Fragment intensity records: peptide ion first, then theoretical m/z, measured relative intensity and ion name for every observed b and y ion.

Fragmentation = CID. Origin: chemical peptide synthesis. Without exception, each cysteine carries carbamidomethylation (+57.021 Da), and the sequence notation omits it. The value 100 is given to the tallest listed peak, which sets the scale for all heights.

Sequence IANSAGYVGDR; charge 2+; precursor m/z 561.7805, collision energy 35
175.119; I=2 [y1]
185.128; I=5 [b2]
290.146; I=2 [y2]
299.171; I=6 [b3]
305.153; I=1 [y5++]
333.664; I=1 [y6++]
347.167; I=22 [y3]
369.182; I=2 [y7++]
386.203; I=8 [b4]
412.698; I=3 [y8++]
446.236; I=22 [y4]
457.241; I=29 [b5]
469.720; I=18 [y9++]
505.239; I=3 [y10++]
514.262; I=2 [b6]
609.299; I=13 [y5]
666.321; I=100 [y6]
677.325; I=3 [b7]
737.358; I=27 [y7]
776.394; I=5 [b8]
824.390; I=17 [y8]
833.415; I=2 [b9]
938.433; I=32 [y9]
948.442; I=3 [b10]
1009.470; I=5 [y10]

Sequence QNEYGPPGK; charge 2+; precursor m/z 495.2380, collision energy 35
147.113; I=1 [y1]
204.134; I=8 [y2]
228.134; I=1 [y5++]
243.109; I=5 [b2]
301.187; I=12 [y3]
309.666; I=2 [y6++]
372.151; I=8 [b3]
374.187; I=1 [y7++]
398.240; I=58 [y4]
431.209; I=2 [y8++]
455.261; I=100 [y5]
535.215; I=3 [b4]
592.236; I=4 [b5]
618.325; I=34 [y6]
689.289; I=1 [b6]
747.367; I=11 [y7]
786.342; I=2 [b7]
843.363; I=2 [b8]
861.410; I=3 [y8]

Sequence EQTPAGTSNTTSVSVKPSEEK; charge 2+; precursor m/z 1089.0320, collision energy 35
545.293; I=6 [y10++]
589.283; I=95 [y5]
685.315; I=2 [b7]
717.378; I=53 [y6]
886.390; I=11 [b9]
903.478; I=100 [y8]
909.958; I=97 [y18++]
951.458; I=21 [b19++]
960.481; I=39 [y19++]
1002.547; I=37 [y9]
1015.979; I=19 [b20++]
1024.511; I=3 [y20++]
1190.626; I=15 [y11]
1274.586; I=25 [b13]
1291.674; I=7 [y12]
1361.618; I=3 [b14]
1405.717; I=6 [y13]
1460.686; I=17 [b15]
1492.749; I=37 [y14]
1593.797; I=31 [y15]
1650.818; I=35 [y16]
1818.908; I=22 [y18]
1901.909; I=4 [b19]